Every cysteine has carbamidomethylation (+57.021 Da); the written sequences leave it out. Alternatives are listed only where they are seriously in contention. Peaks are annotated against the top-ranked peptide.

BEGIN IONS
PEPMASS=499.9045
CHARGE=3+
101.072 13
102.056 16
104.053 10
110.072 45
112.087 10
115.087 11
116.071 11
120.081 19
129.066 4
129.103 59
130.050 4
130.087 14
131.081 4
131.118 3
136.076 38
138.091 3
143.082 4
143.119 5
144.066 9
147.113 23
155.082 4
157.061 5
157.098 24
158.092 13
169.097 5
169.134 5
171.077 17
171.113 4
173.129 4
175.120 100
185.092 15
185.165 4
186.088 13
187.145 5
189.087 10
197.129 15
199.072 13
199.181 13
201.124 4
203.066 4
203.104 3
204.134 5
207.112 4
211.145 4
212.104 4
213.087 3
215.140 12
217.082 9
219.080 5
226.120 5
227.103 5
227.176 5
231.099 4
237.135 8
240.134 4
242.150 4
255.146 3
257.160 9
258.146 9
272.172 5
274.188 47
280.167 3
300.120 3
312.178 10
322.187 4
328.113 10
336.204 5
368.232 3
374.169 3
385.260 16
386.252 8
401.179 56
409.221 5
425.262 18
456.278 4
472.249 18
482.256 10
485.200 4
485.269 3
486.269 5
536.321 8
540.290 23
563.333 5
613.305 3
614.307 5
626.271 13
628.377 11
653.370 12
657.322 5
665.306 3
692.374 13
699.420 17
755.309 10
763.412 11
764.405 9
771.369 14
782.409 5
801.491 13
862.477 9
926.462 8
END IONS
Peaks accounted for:
y1	175.120
y4	563.333
y5	692.374
y6	763.412
b2	185.092
y1-NH3	158.092
y3-CH4SO	386.252
y5-CH4SO	628.377
y7-CH4SO	862.477
a2	157.098
int. PSD	300.120
int. PSDGQ	485.200
imm(Q)	101.072
imm(E)	102.056
imm(M)	104.053
imm(R-NH3)	112.087
imm(Y)	136.076
Candidate: SPSDGQYAELM(+15.99)KR - 0.99
Modifications: oxidation on M11
Elemental formula: C62H100N18O23S
Theoretical neutral mass: 1496.6929 Da
Mass error: -0.8 ppm
Matched intensity: 27%
Cleavages seen: 5 of 12
Protein: Uroporphyrinogen decarboxylase (NCU02771, Q7SE23)
Precursor neutral mass: 1496.692 Da

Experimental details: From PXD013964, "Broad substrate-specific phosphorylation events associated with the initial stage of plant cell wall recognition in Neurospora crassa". The analysed material came from Neurospora crassa. Digest: trypsin. Measured on Q Exactive.